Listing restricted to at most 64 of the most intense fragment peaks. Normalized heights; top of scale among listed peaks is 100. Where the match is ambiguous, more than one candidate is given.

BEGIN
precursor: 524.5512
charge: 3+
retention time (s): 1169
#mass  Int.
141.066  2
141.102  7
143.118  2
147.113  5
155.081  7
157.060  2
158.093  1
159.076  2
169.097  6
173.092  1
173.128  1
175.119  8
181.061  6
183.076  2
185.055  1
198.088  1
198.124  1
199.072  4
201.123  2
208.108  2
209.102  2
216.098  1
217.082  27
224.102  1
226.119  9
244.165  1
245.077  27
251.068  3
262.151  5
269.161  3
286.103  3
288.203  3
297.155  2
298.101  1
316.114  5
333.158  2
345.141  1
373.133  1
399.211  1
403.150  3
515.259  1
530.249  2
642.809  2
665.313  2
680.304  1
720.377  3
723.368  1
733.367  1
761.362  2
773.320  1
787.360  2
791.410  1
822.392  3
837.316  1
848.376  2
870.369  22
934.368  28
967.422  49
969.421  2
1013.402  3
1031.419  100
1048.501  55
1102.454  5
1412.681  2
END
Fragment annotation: 141.102: internal-PA-CO, 155.081: internal-GP, 158.093: y1-NH3, 169.097: internal-PA, 175.119: y1, 217.082: a2, 226.119: internal-AGP, 245.077: b2, 262.151: y2, 297.155: internal-AGPA, 298.101: b3-H2O, 316.114: b3, 345.141: a4, 373.133: b4, 399.211: y3, 530.249: y4, 773.320: y6-CH4SO, 837.316: y6, 870.369: y7-CH4SO, 934.368: y7, 967.422: y8-CH4SO, 1013.402: y8-H2O, 1031.419: y8, 1102.454: y9
Call: DEAGPAPPC(+57.02)M(+15.99)MHSR
Estimated confidence: 95%
Chemical formula: C62H98N20O22S3
Mass error: -0.6 ppm
Intensity explained: 70%
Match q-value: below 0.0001
Organism: Homo sapiens
Order not fixed by the main ion series: D1-E2, C9-M10

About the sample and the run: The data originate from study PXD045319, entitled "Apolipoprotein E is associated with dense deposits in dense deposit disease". The sample derives from Homo sapiens. Recorded for this sample: material: laser-microdissected glomeruli (FFPE kidney biopsy); clinical group: C3 glomerulonephritis. Proteins were subjected to digestion with trypsin.